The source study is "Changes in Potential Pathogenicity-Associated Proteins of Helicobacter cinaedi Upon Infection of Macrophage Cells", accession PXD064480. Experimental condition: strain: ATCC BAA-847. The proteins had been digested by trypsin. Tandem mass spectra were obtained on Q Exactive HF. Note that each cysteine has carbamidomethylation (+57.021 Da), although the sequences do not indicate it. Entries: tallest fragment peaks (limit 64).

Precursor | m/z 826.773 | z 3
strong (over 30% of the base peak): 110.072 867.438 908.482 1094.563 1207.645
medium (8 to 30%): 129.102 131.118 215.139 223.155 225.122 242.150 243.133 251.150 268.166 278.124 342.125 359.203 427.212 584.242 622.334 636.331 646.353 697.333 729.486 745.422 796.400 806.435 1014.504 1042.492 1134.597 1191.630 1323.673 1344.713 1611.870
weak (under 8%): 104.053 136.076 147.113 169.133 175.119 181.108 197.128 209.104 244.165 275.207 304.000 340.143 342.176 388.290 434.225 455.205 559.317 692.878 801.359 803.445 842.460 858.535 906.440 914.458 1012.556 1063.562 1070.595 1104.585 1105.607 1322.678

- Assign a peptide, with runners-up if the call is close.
  #1 M[+15.9949]GHIELVAPVAHIWYVSSLPSR (confidence 99%)

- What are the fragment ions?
  104.05 immonium M, 110.07 immonium H, 136.08 immonium Y, 169.13 PV-CO internal, 175.12 y1, 181.11 AH-CO internal, 197.13 PV internal, 209.10 AH internal, 215.14 IE-CO internal, 223.16 HI-CO internal, 225.12 IE-H2O internal, 243.13 IE internal, 251.15 HI internal, 268.17 VAP internal, 278.12 b3-CH4SO, 342.13 b3, 342.18 y3-NH3, 359.20 y3, 427.21 a4, 434.23 b8++, 455.21 b4, 559.32 y5, 584.24 b5, 636.33 b12++, 646.35 y6, 692.88 b13++, 697.33 b6, 745.42 y7, 796.40 b7, 803.45 b8-CH4SO, 806.44 y14++, 867.44 b8, 908.48 y8, 1012.56 y18++, 1063.56 b10, 1070.60 b11-CH4SO, 1094.56 y9, 1134.60 b11, 1207.65 y10, 1344.71 y11, 1611.87 y14

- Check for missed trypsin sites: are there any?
  Missed sites: 0.

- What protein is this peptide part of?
  Multifunctional fusion protein (rpoB, A0ABN0B7Z4), residues 1482 to 1503.

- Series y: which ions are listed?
  y1, y3, y5, y6, y7, y8, y9, y10, y11, y14 and y18.

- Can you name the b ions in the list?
  b3, b4, b5, b6, b7, b8, b10, b11, b12 and b13.